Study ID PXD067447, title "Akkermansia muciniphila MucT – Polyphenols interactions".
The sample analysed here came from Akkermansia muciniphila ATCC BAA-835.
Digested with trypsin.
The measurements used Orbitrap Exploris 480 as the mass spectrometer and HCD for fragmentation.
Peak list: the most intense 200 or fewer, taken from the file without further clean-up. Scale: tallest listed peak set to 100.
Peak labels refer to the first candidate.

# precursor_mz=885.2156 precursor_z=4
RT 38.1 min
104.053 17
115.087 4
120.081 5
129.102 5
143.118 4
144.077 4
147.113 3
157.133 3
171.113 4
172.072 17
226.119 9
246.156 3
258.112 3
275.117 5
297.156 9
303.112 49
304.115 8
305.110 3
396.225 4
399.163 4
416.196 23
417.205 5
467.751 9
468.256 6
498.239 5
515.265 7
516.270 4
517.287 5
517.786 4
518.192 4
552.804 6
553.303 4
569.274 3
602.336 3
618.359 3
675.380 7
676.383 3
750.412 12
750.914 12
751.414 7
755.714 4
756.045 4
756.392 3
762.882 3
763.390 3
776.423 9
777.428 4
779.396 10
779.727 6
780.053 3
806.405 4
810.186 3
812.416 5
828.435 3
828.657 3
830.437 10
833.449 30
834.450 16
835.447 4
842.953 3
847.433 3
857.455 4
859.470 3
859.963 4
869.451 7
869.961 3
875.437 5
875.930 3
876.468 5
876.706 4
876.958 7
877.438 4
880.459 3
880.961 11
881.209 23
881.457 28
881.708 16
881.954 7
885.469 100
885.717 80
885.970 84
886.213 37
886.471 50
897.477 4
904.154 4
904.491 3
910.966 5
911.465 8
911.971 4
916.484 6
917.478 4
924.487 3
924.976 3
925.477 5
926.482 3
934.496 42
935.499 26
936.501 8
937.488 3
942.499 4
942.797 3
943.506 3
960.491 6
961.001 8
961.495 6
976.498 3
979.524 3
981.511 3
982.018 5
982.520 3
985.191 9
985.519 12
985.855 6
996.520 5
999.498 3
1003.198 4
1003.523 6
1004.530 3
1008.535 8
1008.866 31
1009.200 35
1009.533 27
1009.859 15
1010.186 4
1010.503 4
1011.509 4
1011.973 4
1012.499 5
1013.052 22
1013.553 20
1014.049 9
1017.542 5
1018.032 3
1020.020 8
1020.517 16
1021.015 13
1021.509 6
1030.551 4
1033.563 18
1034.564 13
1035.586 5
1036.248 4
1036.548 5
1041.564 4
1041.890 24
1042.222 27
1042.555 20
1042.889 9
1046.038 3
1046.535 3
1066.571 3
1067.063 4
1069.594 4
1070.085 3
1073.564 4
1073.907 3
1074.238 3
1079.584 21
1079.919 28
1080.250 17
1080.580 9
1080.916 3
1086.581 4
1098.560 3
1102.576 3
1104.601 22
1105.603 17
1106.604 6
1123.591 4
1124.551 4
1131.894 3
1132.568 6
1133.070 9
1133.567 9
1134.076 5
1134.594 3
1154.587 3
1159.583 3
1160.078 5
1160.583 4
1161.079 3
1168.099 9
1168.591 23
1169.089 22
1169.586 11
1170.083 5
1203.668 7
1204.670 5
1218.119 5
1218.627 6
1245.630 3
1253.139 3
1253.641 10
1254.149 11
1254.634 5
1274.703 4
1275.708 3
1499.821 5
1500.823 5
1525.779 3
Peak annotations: 104.053 [immonium M], 120.081 [immonium F], 129.102 [y1-H2O], 143.118 [int(VA-CO)], 144.077 [a2], 147.113 [y1], 171.113 [int(VA)], 172.072 [b2], 226.119 [int(PQ)], 275.117 [a3], 297.156 [int(APQ)], 303.112 [b3], 304.115 [b3 isotope], 396.225 [int(PQAV)], 416.196 [b4], 467.751 [y9^2], 468.256 [y9^2 isotope], 498.239 [b5-NH3], 515.265 [b5], 516.270 [b5 isotope], 517.287 [y10^2], 517.786 [y10^2 isotope], 552.804 [y11^2], 553.303 [y11^2 isotope], 569.274 [b6-NH3], 602.336 [y12^2], 618.359 [y5], 675.380 [y6], 676.383 [y6 isotope], 750.412 [y15^2], 750.914 [y15^2 isotope], 751.414 [y15^2 2nd isotope], 776.423 [y7], 777.428 [y7 isotope], 833.449 [y8], 834.450 [y8 isotope], 835.447 [y8 2nd isotope], 859.470 [y17^2], 880.961 [p-NH3^4], 881.209 [p-NH3^4 isotope], 881.457 [p-NH3^4 2nd isotope], 881.708 [p-NH3^4 3rd isotope], 910.966 [b16^2], 911.465 [b16^2 isotope], 911.971 [b16^2 2nd isotope], 916.484 [y9-H2O], 934.496 [y9], 935.499 [y9 isotope], 936.501 [y9 2nd isotope], 1008.535 [y28^3], 1020.020 [b18^2], 1020.517 [b18^2 isotope], 1021.015 [b18^2 2nd isotope], 1021.509 [b18^2 3rd isotope], 1033.563 [y10], 1034.564 [y10 isotope], 1086.581 [y11-H2O], 1104.601 [y11], 1105.603 [y11 isotope], 1106.604 [y11 2nd isotope], 1132.568 [b20^2], 1133.070 [b20^2 isotope], 1133.567 [b20^2 2nd isotope], 1134.076 [b20^2 3rd isotope], 1159.583 [b21-NH3^2], 1160.078 [b21-NH3^2 isotope], 1160.583 [b21-NH3^2 2nd isotope], 1161.079 [b21-NH3^2 3rd isotope], 1203.668 [y12], 1204.670 [y12 isotope], 1253.139 [b23^2], 1274.703 [y13], 1275.708 [y13 isotope], 1499.821 [y15], 1500.823 [y15 isotope]
Assignment: NGMLVAQDFFRKNGLEFAPQAVAVTGTGSRLDK - near certain, 99%
Mods: none | Formula: C156H249N45O47S | Theoretical neutral mass: 3536.8198 Da | Precursor error: +3.8 ppm | Share of listed intensity explained: 38% | Bonds covered: 16 of 32 | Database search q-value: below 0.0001 | Precursor neutral mass: 3536.833 Da | Residues the ladder does not order: N1-G2, A6-E16, F17-A18, P19-Q20, S29-D32